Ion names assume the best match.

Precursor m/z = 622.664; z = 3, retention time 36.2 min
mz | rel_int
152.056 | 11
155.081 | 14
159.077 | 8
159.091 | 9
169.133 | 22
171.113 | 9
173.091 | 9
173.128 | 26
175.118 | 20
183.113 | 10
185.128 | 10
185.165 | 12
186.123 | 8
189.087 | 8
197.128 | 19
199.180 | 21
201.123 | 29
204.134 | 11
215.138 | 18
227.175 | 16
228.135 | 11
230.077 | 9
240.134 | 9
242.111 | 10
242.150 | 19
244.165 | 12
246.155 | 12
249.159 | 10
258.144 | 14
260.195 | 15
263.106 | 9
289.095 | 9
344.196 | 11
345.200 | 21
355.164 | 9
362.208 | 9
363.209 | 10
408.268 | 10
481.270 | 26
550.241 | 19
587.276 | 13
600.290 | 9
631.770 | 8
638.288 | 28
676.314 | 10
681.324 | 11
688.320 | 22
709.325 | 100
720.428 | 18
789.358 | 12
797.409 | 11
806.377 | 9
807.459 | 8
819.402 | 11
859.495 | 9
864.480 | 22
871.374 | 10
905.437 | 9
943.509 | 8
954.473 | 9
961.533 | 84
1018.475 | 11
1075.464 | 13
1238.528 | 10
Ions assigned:
720.428	y6
807.459	y7 +S
864.480	y8 +G
961.533	y9 +P
481.270	y9 2+
638.288	b6
709.325	b7 +A
355.164	b7 2+
806.377	b8 +P
905.437	b9 +V
242.111	PGS internal
Matches:
1) GHVTQDAPVPGSPLYTVK, high, 90%
Modifications: none; Molecular formula: C84H132N22O26; Explained intensity: 32%; Bond coverage: 7 of 17; Measured neutral mass: 1864.970 Da; Stretches of unproven order: G1-D6, P13-K18

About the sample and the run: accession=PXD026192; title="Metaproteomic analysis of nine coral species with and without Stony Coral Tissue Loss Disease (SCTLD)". Recorded for this sample: organism: Dichocoenia stokesii; material: coral nubbin (tissue with skeleton). enzyme=trypsin. The instrument in this experiment was Orbitrap Fusion Lumos.